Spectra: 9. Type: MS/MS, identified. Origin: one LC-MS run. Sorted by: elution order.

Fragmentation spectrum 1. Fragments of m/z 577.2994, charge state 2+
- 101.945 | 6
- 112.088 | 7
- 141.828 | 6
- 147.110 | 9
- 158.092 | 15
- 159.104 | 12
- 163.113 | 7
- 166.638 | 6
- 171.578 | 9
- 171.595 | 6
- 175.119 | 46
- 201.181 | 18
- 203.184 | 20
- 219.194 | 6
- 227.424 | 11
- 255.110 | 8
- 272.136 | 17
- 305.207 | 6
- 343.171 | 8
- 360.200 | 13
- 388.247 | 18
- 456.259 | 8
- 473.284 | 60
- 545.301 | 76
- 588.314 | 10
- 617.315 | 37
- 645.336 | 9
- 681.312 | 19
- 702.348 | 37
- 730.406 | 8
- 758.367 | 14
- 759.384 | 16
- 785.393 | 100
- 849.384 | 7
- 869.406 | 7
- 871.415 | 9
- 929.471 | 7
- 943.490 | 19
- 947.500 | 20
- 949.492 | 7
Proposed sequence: (+304.21)-M(+15.99)GGDIANR
Estimated confidence: confident
Formula: C39[13C]7H80N15[15N]O16S
Share of listed intensity explained: 46%
Labelled peaks:
mz,ion
112.09,immonium R-NH3
158.09,y1-NH3
175.12,y1
272.14,y2-NH3
343.17,y3-NH3
360.20,y3
456.26,y4-NH3
473.28,y4
545.30,parent-CH4SO^2
588.31,y5
645.34,y6
681.31,b4
702.35,y7
730.41,b5-CH4SO

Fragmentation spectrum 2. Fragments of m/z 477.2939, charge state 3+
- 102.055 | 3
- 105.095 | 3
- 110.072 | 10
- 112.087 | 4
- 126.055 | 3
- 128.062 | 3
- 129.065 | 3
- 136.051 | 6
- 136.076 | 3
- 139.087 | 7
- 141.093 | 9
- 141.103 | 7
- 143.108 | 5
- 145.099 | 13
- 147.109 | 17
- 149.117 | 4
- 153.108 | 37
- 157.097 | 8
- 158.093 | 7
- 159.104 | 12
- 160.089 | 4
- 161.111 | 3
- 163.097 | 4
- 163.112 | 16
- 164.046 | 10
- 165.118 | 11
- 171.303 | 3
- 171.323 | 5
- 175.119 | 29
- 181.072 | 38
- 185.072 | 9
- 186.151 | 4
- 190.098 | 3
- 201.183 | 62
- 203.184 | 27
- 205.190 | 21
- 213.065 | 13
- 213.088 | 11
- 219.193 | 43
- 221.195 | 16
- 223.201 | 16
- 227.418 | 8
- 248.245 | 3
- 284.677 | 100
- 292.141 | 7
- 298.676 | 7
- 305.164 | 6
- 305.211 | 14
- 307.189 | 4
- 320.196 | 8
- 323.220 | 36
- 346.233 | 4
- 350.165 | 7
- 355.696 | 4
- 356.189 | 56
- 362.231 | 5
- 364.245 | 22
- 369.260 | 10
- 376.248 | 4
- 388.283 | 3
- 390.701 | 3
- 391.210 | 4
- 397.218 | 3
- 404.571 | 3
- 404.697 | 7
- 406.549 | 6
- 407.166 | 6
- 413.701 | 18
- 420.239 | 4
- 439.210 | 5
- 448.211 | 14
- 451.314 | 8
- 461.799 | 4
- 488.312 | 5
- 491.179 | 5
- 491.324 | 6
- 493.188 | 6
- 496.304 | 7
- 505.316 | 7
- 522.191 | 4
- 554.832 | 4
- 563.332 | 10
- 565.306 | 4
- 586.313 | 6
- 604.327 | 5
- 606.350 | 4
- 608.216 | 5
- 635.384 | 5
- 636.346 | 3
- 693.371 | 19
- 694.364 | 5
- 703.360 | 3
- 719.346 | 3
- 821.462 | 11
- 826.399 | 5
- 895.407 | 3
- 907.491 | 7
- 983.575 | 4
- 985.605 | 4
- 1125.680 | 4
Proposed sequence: (+304.21)-K(+304.21)GAGSVFR
Estimated confidence: probable
Formula: C50[13C]14H108N18[15N]2O16
Share of listed intensity explained: 10%
Labelled peaks:
mz,ion
112.09,immonium R-NH3
158.09,y1-NH3
175.12,y1
305.16,y2-NH3
305.21,whole tag
369.26,b1^2
461.80,b4^2
505.32,b5^2
565.31,y5
636.35,y6
693.37,y7

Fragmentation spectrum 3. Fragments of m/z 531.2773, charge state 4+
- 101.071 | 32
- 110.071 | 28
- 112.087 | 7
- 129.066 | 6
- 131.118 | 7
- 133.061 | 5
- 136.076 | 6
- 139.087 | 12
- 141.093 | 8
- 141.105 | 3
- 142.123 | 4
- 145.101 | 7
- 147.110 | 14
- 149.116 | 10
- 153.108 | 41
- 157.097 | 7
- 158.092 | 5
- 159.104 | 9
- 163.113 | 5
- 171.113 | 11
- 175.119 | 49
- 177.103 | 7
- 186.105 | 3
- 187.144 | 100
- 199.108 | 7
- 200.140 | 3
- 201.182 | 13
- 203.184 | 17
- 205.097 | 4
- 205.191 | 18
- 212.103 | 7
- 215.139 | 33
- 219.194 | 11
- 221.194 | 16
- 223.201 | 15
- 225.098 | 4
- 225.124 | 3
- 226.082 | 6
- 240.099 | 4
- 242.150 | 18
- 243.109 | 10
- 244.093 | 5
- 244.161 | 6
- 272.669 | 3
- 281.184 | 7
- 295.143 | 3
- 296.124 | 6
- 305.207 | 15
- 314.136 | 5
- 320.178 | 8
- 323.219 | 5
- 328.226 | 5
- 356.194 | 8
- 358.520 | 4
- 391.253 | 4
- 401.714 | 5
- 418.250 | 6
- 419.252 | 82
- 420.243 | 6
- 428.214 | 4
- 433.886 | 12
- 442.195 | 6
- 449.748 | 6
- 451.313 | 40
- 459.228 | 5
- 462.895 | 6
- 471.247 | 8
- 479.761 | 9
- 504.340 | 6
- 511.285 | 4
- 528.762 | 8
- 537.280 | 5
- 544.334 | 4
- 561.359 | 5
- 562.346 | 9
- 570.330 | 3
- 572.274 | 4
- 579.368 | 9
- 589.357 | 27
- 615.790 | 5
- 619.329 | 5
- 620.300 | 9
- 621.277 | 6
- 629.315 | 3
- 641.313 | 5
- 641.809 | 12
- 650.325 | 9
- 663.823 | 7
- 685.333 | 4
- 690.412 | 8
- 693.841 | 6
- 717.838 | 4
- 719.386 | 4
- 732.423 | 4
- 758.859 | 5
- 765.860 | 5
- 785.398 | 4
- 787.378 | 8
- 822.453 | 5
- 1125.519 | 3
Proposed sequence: (+304.21)-NLGFSPEDREENVRR
Estimated confidence: confident
Formula: C82[13C]7H144N29[15N]O30
Share of listed intensity explained: 30%
Labelled peaks:
mz,ion
112.09,immonium R-NH3
158.09,y1-NH3
175.12,y1
272.67,y4^2
296.12,internal SPE-H2O
314.14,internal SPE
320.18,y7^3
358.52,y8^3
401.71,y6^2
419.25,b1
433.89,y10^3
462.90,y11^3
471.25,y7-NH3^2
479.76,y7^2
504.34,a2
528.76,y8-NH3^2
537.28,y8^2
544.33,y4
561.36,a3
589.36,b3
641.31,y10-H2O^2
641.81,y10-NH3^2
650.33,y10^2
685.33,y11-NH3^2
693.84,y11^2
758.86,y12-NH3^2
785.40,y6-NH3
787.38,y13-NH3^2

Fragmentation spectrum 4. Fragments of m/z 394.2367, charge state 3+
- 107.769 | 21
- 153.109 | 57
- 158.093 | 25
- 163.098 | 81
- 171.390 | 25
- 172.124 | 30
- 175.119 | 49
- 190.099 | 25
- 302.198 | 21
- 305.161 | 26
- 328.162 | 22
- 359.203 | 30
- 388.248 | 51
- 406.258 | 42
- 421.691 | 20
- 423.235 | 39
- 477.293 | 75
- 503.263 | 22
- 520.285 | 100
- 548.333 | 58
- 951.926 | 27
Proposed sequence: (+304.21)-TAALPTFR
Estimated confidence: confident
Formula: C47[13C]7H89N14[15N]O14
Share of listed intensity explained: 51%
Labelled peaks:
mz,ion
158.09,y1-NH3
175.12,y1
305.16,y2-NH3
406.26,b1
423.24,y3
477.29,b2
503.26,y4-NH3
520.29,y4
548.33,b3

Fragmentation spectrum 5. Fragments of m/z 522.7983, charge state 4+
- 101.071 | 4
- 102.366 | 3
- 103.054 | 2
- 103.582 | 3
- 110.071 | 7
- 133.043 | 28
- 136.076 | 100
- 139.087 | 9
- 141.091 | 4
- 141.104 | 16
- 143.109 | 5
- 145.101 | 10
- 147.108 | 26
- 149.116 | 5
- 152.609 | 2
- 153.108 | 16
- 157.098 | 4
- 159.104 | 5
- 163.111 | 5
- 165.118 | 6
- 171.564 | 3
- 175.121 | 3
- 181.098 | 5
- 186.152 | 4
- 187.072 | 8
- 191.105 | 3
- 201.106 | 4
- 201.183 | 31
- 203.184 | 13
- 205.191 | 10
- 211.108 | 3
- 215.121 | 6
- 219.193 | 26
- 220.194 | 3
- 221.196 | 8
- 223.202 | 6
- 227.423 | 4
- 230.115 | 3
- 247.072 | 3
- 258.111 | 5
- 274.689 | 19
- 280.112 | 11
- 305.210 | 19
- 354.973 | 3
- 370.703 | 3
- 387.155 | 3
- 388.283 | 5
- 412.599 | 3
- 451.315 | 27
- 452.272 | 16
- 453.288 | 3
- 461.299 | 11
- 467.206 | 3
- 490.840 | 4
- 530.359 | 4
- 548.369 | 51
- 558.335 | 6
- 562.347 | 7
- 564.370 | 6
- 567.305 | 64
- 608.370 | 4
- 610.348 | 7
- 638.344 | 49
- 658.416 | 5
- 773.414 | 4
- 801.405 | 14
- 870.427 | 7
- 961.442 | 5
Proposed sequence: (+304.21)-FDAYC(+57.02)FK(+304.21)PK(+304.21)
Estimated confidence: confident
Formula: C77[13C]21H150N21[15N]3O23S
Share of listed intensity explained: 55%
Labelled peaks:
mz,ion
133.04,immonium C(cam)
136.08,immonium Y
187.07,internal DA
274.69,y2^2
305.21,whole tag
451.32,y1
452.27,b1
490.84,y3^2
530.36,y2-H2O
548.37,y2
564.37,y4^2
567.31,b2
610.35,a3
638.34,b3
773.41,a4
801.41,b4
961.44,b5

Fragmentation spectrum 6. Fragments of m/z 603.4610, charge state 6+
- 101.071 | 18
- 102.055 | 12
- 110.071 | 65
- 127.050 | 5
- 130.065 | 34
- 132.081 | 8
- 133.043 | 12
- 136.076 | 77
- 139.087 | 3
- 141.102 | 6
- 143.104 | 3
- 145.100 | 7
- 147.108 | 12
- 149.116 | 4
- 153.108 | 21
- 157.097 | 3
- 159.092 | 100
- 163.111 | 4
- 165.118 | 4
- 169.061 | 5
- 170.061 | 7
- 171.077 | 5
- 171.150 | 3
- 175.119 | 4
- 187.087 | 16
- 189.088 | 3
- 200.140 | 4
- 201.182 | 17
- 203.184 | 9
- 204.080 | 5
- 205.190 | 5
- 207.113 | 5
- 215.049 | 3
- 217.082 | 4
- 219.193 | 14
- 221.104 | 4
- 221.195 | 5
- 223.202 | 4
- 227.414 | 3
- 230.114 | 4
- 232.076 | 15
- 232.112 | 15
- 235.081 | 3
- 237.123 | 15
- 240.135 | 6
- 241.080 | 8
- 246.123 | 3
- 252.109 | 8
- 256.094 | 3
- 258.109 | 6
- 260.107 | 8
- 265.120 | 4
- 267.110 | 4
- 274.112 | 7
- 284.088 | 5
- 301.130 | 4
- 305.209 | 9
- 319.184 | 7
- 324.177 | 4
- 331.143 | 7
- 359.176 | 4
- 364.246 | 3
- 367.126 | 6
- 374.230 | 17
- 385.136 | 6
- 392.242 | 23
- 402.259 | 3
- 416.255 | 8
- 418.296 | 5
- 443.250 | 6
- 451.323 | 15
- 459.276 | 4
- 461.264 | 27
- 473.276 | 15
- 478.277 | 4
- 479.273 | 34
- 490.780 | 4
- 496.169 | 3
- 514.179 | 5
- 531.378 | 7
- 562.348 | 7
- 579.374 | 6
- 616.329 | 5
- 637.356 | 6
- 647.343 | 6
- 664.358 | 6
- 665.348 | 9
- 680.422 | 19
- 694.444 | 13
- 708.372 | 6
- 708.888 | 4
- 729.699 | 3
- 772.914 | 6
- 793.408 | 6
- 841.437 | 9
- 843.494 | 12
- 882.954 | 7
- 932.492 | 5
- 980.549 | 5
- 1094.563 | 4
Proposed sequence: (+304.21)-SSWQEGDTYAC(+57.02)VVM(+15.99)HEALHNHYTQK(+304.21)
Estimated confidence: confident
Formula: C143[13C]14H235N43[15N]2O49S2
Share of listed intensity explained: 59%
Labelled peaks:
mz,ion
101.07,immonium Q
102.06,immonium E
110.07,immonium H
133.04,immonium C(cam)
136.08,immonium Y
159.09,immonium W
189.09,internal DT-CO
204.08,internal AC(+57.02)-CO
217.08,internal DT
230.11,internal TQ
232.08,internal AC(+57.02)
232.11,internal C(+57.02)V-CO
237.12,internal TY-CO
252.11,internal HN
258.11,internal QE
260.11,internal C(+57.02)V
265.12,internal TY
267.11,internal HE
301.13,internal HY
331.14,internal AC(+57.02)V
359.18,internal C(+57.02)VV
364.25,a1
392.24,b1
451.32,y1
461.26,b2-H2O
479.27,b2
490.78,y5^2
562.35,y2-NH3
579.37,y2
616.33,y7^2
637.36,a3
647.34,b3-H2O
664.36,y8-NH3^2
665.35,b3
680.42,y3
729.70,y15^3
772.91,y10^2
793.41,b4
841.44,y11^2
843.49,y4
980.55,y5

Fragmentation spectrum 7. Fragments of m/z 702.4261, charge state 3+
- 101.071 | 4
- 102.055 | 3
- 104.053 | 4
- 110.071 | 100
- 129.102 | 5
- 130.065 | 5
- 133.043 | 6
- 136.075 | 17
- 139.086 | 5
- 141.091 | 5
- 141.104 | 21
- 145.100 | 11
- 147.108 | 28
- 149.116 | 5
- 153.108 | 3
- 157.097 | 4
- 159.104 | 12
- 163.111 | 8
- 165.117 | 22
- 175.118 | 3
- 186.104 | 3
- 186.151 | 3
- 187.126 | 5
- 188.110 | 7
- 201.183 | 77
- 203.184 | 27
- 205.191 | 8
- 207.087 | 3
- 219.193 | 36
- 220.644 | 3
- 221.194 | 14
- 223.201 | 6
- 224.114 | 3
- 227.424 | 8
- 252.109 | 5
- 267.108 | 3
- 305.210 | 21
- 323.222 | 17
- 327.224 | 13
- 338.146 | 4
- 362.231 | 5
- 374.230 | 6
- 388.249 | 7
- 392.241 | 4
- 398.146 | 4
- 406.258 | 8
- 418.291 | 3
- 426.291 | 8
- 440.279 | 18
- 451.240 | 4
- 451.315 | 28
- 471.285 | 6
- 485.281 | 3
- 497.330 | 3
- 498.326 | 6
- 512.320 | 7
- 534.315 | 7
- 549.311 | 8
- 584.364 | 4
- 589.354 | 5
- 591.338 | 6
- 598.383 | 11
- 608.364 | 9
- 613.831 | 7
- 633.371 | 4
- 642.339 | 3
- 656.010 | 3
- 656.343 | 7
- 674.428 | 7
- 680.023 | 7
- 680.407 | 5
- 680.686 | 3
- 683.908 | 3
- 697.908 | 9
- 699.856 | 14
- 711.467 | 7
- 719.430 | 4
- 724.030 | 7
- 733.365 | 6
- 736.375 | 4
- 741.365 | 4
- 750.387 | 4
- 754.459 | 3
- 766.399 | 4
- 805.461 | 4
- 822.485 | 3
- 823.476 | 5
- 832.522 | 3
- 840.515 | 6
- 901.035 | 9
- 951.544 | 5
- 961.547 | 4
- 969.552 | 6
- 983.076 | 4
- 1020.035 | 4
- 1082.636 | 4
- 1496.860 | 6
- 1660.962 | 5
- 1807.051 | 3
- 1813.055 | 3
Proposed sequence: (+304.21)-TQGK(+304.21)IEELFK(+304.21)
Estimated confidence: probable
Formula: C75[13C]21H161N22[15N]3O26
Share of listed intensity explained: 16%
Labelled peaks:
mz,ion
101.07,immonium Q
102.06,immonium E
305.21,whole tag
406.26,b1
451.32,y1
485.28,y5^2
512.32,b4^2
534.32,b2
591.34,b3
598.38,y2
697.91,b7^2
711.47,y3
823.48,y4-NH3
840.52,y4
951.54,y5-H2O
969.55,y5
1082.64,y6

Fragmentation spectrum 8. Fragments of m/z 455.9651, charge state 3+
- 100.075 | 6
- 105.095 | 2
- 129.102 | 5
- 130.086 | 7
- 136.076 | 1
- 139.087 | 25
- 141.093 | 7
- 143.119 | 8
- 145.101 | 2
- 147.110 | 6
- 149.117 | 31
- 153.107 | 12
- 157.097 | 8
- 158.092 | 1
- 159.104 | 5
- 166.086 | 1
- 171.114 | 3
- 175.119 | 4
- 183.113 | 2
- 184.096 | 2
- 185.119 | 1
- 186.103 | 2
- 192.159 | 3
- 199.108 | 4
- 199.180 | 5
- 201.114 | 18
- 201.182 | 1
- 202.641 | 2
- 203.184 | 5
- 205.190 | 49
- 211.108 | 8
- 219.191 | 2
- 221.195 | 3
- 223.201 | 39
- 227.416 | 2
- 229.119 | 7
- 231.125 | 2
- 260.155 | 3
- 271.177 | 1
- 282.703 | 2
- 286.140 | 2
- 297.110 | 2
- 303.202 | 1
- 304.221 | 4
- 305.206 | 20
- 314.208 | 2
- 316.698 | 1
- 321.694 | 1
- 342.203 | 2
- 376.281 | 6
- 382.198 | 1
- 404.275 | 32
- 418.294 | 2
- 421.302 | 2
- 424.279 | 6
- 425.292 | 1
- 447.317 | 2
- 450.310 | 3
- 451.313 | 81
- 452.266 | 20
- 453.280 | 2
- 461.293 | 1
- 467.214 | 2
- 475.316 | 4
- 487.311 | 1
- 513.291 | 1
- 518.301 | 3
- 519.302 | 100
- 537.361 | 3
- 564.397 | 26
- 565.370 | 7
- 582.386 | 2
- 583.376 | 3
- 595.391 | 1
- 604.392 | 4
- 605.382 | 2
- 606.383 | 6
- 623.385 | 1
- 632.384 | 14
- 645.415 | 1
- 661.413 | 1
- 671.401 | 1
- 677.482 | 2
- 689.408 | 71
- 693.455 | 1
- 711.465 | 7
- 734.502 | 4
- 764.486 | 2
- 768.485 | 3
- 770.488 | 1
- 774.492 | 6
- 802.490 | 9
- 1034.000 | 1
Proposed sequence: (+304.21)-VDIGLIK(+304.21)
Estimated confidence: confident
Formula: C49[13C]14H112N14[15N]2O16
Share of listed intensity explained: 46%
Labelled peaks:
mz,ion
282.70,y2^2
376.28,a1
404.28,b1
451.31,y1
519.30,b2
564.40,y2
604.39,a3
632.38,b3
661.41,a4
671.40,b4-H2O
677.48,y3
689.41,b4
734.50,y4
774.49,a5
802.49,b5

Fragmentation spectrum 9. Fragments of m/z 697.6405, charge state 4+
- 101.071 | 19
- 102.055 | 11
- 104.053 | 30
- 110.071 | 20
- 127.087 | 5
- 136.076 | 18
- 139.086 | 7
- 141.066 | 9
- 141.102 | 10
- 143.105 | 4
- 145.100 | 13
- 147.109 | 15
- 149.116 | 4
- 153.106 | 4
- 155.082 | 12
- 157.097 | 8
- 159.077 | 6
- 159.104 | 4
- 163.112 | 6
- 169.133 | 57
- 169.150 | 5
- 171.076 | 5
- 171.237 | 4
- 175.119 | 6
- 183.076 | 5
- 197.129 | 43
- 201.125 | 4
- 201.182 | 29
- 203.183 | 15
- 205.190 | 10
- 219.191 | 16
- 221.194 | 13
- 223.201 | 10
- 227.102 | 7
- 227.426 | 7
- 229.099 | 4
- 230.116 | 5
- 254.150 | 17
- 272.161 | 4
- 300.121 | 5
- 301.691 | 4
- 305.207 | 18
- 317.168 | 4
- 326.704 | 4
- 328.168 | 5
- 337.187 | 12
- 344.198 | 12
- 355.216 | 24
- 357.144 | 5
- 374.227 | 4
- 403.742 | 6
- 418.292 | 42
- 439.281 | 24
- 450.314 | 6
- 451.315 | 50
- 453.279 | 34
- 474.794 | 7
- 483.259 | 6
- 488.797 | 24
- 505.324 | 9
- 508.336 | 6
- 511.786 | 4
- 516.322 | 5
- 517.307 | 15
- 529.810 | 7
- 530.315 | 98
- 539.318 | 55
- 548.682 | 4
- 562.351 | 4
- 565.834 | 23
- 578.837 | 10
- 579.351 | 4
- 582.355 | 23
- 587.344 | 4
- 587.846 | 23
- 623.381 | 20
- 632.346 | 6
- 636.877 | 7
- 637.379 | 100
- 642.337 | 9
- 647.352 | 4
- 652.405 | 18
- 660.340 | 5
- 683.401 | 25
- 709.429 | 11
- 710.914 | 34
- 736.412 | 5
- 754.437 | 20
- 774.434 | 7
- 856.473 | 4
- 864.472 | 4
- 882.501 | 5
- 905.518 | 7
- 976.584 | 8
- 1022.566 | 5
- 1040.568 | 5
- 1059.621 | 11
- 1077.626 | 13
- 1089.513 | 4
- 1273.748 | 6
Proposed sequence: (+304.21)-LPHGPVATPVFMPVGTQATMK(+304.21)
Estimated confidence: confident
Formula: C113[13C]14H207N31[15N]2O32S2
Share of listed intensity explained: 64%
Labelled peaks:
mz,ion
101.07,immonium Q
104.05,immonium M
110.07,immonium H
127.09,internal GP-CO
141.07,internal GT-H2O
155.08,internal GP
157.10,internal VG
159.08,internal GT
169.13,internal PV-CO
197.13,internal PV
229.10,internal MP
254.15,internal GPV
272.16,internal VAT
326.70,b3^2
328.17,internal MPV
355.22,b4^2
403.74,b5^2
418.29,b1
451.32,y1
453.28,b6^2
488.80,b7^2
511.79,y7-H2O^2
530.32,b8-H2O^2
539.32,b8^2
578.84,b9-H2O^2
582.36,y2
587.85,b9^2
637.38,b10^2
652.41,b3
683.40,y3
709.43,b4
710.91,b11^2
754.44,y4
882.50,y5
976.58,b7
1022.57,y7-H2O
1040.57,y7
1059.62,b8-H2O
1077.63,b8
1273.75,b10

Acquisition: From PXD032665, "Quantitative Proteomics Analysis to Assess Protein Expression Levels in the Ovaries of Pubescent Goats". Biological source: Capra hircus. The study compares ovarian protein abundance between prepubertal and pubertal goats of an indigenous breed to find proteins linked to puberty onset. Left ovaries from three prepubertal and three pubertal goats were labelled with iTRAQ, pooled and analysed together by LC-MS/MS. Conditions of this sample: strain: Anhui white goat; material: ovary; itraq mix: prepubertal and pubertal ovaries. The peptides result from digestion with trypsin. MS/MS acquired on Q Exactive HF.